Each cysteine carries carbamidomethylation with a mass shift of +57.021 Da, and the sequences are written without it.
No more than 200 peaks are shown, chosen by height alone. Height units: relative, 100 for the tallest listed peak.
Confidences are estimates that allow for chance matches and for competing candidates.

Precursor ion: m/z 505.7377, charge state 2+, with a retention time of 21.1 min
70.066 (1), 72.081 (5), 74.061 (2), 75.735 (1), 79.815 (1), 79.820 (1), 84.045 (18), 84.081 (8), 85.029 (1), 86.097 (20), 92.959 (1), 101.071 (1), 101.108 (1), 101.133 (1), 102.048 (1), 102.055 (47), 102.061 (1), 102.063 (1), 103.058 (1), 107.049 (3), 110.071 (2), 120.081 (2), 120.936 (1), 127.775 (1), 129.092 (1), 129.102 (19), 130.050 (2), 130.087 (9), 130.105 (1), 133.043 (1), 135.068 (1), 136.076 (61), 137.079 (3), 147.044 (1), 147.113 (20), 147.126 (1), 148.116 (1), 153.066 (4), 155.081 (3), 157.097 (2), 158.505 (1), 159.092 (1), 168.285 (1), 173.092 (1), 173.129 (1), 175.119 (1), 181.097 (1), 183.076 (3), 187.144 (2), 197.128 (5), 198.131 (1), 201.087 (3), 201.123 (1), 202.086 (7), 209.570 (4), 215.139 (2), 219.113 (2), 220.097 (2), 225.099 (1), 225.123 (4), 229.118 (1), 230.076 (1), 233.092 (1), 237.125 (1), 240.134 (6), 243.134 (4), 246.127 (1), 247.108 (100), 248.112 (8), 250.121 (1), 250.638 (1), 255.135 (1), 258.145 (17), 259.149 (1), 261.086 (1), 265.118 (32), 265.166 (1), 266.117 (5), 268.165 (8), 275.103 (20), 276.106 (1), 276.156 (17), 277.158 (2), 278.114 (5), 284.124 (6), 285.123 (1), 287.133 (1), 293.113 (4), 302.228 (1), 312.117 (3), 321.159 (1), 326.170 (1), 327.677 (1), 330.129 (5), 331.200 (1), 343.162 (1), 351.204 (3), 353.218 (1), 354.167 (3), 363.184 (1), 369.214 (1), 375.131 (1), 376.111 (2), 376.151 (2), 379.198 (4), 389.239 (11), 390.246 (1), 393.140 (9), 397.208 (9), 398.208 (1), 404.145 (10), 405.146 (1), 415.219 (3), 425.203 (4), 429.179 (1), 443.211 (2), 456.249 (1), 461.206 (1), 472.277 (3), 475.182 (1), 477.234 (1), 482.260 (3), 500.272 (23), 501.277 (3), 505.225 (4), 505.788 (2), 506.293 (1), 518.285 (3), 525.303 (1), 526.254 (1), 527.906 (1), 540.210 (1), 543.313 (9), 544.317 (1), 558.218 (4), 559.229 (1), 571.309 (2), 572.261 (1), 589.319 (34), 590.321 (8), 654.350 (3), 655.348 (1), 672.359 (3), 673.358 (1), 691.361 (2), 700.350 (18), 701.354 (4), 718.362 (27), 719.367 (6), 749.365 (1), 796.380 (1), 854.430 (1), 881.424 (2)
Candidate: EYEAT[+27.9949]LEK
Assignment confidence: high
Not ruled out: none
Precursor mass error: +0.4 ppm; Explained intensity: 61%; Stretches of unproven order: none
What each peak is:
immonium E-H2O: 84.045
immonium K-NH3: 84.081
immonium L/I: 86.097
immonium K: 101.108
a_1+: 102.055
a_1+ isotope: 103.058
y_1-H2O+: 129.102
y_1-NH3+: 130.087
y_1-H2O+ isotope: 130.105
immonium Y: 136.076
immonium Y isotope: 137.079
y_1+: 147.113
y_1+ isotope: 148.116
internal-EA-CO: 173.092
internal-EA-H2O: 183.076
internal-EA: 201.087
internal-T[+27.9949]L-CO: 215.139
internal-T[+27.9949]L-H2O: 225.123
internal-T[+27.9949]L: 243.134
y_4-H2O++: 250.638
y_2-H2O+: 258.145
y_2-H2O+ isotope: 259.149
a_2+: 265.118
b_2-H2O+: 275.103
b_2-H2O+ isotope: 276.106
y_2+: 276.156
y_2+ isotope: 277.158
b_2+: 293.113
internal-EAT[+27.9949]-H2O: 312.117
internal-EAT[+27.9949]: 330.129
y_3+: 389.239
y_3+ isotope: 390.246
b_3-H2O+: 404.145
b_3-H2O+ isotope: 405.146
internal-EAT[+27.9949]L: 443.211
b_4-H2O+: 475.182
y_4-H2O+: 500.272
y_4-H2O+ isotope: 501.277
y_4+: 518.285
y_5-H2O+: 571.309
y_5+: 589.319
y_5+ isotope: 590.321
y_6-H2O+: 700.350
y_6-H2O+ isotope: 701.354
y_6+: 718.362
y_6+ isotope: 719.367
y_7+: 881.424

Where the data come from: The sample under study is from Ursus arctos arctos. Recorded for this sample: material: blood plasma (EDTA); extract: 50K MWCO filter permeate. The proteins were cleaved with trypsin. Acquired on Q Exactive HF with HCD.